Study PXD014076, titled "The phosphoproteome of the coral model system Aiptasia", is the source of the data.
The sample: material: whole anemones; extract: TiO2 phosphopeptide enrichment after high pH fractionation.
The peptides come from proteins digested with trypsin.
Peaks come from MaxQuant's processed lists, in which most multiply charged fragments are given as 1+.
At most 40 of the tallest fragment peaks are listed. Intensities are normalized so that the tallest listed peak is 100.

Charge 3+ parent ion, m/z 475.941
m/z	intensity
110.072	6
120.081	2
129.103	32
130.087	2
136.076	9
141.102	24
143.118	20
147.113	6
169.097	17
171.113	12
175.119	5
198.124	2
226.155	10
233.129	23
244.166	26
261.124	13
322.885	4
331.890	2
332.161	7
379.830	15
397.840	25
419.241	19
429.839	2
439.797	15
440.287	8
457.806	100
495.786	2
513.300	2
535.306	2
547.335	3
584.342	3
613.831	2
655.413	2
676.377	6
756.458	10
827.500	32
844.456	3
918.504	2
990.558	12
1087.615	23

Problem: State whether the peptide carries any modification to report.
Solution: No, none to report.

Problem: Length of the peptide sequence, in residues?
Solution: 14 residues in total.

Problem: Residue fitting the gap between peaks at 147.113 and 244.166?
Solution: Here the gap is 97.053, a match for proline (P) with its residue mass of 97.053.

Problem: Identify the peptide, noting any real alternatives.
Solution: VAPAPYATSKPVPK (0.99)

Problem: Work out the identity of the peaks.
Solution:
mz,ion
147.113,y1 +K
244.166,y2 +P
440.287,y4 +PV
655.413,y6 +SK
756.458,y7 +T
827.500,y8 +A
990.558,y9 +Y
495.786,y9^2+
1087.615,y10 +P
419.241,y12^3+ +PA
171.113,b2 +VA
129.103,y1-H2O
130.087,y1-NH3
226.155,y2-H2O
535.306,y10-H2O^2+
143.118,a2
332.161,internal APY
136.076,Imm-Y